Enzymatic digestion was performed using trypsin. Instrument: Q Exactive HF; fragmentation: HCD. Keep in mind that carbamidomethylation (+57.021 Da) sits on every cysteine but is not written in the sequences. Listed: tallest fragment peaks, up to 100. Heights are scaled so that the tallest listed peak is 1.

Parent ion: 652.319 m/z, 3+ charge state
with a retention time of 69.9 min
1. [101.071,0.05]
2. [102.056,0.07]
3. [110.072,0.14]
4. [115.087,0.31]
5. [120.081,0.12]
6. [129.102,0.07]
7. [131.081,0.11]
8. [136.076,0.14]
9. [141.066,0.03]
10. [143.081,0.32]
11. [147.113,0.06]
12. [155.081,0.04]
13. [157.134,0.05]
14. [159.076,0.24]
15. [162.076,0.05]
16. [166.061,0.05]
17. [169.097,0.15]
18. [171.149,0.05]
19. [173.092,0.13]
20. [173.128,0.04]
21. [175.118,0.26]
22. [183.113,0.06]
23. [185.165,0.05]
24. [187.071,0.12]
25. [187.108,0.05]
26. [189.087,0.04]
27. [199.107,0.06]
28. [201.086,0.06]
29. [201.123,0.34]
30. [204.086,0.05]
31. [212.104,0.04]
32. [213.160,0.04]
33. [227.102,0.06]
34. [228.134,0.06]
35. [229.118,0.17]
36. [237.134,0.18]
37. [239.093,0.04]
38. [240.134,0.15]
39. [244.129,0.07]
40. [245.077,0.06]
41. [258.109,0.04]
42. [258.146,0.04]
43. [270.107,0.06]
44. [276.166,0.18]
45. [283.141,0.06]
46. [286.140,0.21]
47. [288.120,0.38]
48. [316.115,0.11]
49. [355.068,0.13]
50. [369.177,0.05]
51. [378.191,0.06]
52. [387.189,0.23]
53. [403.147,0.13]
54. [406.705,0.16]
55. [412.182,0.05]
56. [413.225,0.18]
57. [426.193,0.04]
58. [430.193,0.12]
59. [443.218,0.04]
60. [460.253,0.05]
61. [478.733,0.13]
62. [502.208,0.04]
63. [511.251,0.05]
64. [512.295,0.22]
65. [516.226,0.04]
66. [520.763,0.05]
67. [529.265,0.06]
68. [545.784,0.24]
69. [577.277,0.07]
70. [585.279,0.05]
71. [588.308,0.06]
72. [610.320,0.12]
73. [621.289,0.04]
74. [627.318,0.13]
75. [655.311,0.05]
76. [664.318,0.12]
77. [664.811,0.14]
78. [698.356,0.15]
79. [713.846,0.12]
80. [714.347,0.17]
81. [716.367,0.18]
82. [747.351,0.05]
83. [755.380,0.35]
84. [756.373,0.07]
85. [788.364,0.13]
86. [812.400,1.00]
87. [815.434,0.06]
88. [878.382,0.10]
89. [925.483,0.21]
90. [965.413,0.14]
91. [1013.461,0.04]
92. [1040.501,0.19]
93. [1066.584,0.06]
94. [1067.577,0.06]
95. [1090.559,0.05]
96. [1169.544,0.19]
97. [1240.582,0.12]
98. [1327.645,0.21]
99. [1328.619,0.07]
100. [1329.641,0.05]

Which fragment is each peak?
m/z 175.12: y1 +R
m/z 276.17: y2 +T
m/z 413.23: y3 +H
m/z 512.30: y4 +V
m/z 627.32: y5 +D
m/z 698.36: y6 +A
m/z 755.38: y7 +G
m/z 378.19: y7 2+
m/z 812.40: y8 +G
m/z 406.71: y8 2+
m/z 925.48: y9 +L
m/z 1040.50: y10 +D
m/z 520.76: y10 2+
m/z 1169.54: y11 +E
m/z 585.28: y11 2+
m/z 1240.58: y12 +A
m/z 1327.65: y13 +S
m/z 664.32: y13 2+
m/z 713.85: y14 2+ +V
m/z 143.08: b2 +AA
m/z 244.13: b3 +T
m/z 430.19: b5 +GE
m/z 529.27: b6 +V
m/z 1328.62: b15
m/z 655.31: y13-H2O 2+
m/z 283.14: b4-H2O
m/z 412.18: b5-H2O
m/z 511.25: b6-H2O
m/z 610.32: b7-H2O
m/z 115.09: a2
m/z 131.08: int TG-CO
m/z 141.07: int TG-H2O
m/z 155.08: int AT-H2O
m/z 159.08: int TG
m/z 169.10: int VS-H2O
m/z 173.09: int AT
m/z 187.07: int GE
m/z 187.11: int VS
m/z 201.09: int AE
m/z 201.12: int EV-CO
m/z 228.13: int LGG
m/z 229.12: int EV
m/z 237.13: int VH
m/z 240.13: int VSA-H2O
m/z 245.08: int ED
m/z 258.15: int VSA
m/z 270.11: int TGE-H2O
m/z 286.14: int GEV
m/z 288.12: int TGE
m/z 316.12: int AED
m/z 387.19: int TGEV
m/z 403.15: int SAED
m/z 102.06: imm E
m/z 110.07: imm H
m/z 714.35: y14 2+ M+1

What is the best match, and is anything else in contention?
* AATGEVVSAEDLGGADVHTR - 99%